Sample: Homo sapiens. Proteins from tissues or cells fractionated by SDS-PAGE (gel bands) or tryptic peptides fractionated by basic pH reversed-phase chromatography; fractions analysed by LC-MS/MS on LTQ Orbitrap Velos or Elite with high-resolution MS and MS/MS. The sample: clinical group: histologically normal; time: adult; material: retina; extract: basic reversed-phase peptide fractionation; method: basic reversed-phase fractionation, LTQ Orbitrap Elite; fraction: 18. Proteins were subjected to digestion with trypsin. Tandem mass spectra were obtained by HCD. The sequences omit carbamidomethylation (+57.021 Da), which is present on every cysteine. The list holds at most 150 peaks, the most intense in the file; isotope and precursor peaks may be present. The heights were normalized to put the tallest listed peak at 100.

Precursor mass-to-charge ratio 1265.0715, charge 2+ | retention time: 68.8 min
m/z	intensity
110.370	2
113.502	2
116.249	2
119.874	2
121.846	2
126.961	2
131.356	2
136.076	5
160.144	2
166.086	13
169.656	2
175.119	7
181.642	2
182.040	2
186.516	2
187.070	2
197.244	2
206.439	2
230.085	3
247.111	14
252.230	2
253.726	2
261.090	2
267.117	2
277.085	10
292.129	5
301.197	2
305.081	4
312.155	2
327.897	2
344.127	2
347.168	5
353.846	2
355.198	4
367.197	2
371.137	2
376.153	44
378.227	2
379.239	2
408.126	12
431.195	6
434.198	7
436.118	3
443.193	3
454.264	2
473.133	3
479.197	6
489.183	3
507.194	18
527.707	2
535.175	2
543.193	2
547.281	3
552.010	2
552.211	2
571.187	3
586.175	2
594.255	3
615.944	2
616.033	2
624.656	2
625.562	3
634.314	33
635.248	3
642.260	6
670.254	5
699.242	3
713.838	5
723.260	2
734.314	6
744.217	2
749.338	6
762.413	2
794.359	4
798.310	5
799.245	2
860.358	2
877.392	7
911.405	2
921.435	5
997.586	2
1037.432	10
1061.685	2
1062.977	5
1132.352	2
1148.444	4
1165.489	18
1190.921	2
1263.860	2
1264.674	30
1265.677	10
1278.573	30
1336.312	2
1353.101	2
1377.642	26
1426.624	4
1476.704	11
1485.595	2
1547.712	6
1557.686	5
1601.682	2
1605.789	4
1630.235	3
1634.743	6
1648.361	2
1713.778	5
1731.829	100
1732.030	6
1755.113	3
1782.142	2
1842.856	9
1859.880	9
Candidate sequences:
1. VM(ox)EMYQPSAVVLQCGADSLSGDR | very strong, 99%
Modified residues: oxidation on M2 | Chemical formula: C104H169N29O38S3 | Calculated mass: 2528.1345 Da | Precursor error: -2.4 ppm | Share of listed intensity explained: 65% | Backbone bonds with an ion: 17 of 22 | From protein: Histone deacetylase 2 (HDAC2, Q92769) | Protein's organism: Homo sapiens | Observed mass: 2528.128 Da
Marked peaks:
  175.119 y_1
  347.168 y_3
  434.198 y_4
  547.281 y_5
  634.314 y_6
  749.338 y_7
  877.392 y_9
  1037.432 y_10
  1165.489 y_11
  1278.573 y_12
  1377.642 y_13
  1476.704 y_14
  1731.829 y_17
  1859.880 y_18
  247.111 b_2
  376.153 b_3
  507.194 b_4
  670.254 b_5
  798.310 b_6
  1842.856 y_18-NH3
  921.435 y_18-H2O²⁺
  312.155 b_3-CH4SO
  443.193 b_4-CH4SO
  489.183 b_4-H2O
  734.314 b_6-CH4SO
  1634.743 b_14-H2O
  479.197 a_4
  642.260 a_5
  187.070 int. AD
  261.090 int. EM
  277.085 int. M(ox)E
  292.129 int. YQ
  355.198 int. PSAV
  408.126 int. M(ox)EM
  454.264 int. PSAVV
  552.211 int. EMYQ
  571.187 int. M(ox)EMY
  136.076 immonium Y